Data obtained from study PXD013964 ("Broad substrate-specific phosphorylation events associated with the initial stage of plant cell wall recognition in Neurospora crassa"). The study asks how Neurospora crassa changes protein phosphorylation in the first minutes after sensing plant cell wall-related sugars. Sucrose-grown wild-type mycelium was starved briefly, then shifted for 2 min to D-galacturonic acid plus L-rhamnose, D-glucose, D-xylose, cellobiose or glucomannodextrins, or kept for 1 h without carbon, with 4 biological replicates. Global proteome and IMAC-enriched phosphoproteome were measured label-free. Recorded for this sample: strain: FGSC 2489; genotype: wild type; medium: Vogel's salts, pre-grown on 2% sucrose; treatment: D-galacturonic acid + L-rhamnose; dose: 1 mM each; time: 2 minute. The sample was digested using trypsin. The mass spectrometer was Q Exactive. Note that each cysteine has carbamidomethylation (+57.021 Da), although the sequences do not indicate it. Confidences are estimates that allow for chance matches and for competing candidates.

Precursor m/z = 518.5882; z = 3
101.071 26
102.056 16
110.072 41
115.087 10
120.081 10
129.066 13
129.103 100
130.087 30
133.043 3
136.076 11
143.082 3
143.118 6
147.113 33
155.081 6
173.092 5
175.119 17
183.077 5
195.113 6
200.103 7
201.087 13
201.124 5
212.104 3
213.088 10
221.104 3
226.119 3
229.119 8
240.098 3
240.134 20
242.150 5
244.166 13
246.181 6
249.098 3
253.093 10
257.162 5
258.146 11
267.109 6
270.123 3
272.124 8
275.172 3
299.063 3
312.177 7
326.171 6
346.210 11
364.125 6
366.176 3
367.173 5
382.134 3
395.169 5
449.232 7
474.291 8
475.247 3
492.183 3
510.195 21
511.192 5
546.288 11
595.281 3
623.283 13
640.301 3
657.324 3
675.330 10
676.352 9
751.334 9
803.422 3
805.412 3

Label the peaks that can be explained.
y1 +K = 147.11; y2 +Q = 275.17; y3 +A = 346.21; y4 +E = 475.25; y5 +A = 546.29; y6 +E = 675.33; y7 +K = 803.42; b2 +GA = 129.07; b4 +EH = 395.17; b5 +D = 510.20; b6 +I = 623.28; b7 +Q = 751.33; b12^2 = 640.30; y1-18 = 129.10; y1-17 = 130.09; y2-18 = 257.16; y2-17 = 258.15; y6-18 = 657.32; b3-18 = 240.10; b5-18 = 492.18; b7-18^2 = 367.17; a2 = 101.07; a6 = 595.28; internal-AEA = 272.12; internal-EHD-18 = 364.13; internal-HDI = 366.18; internal-EHD = 382.13; imm E = 102.06; imm H = 110.07

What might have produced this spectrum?
GAEHDIQKEAEAQK
Match probability: 0.99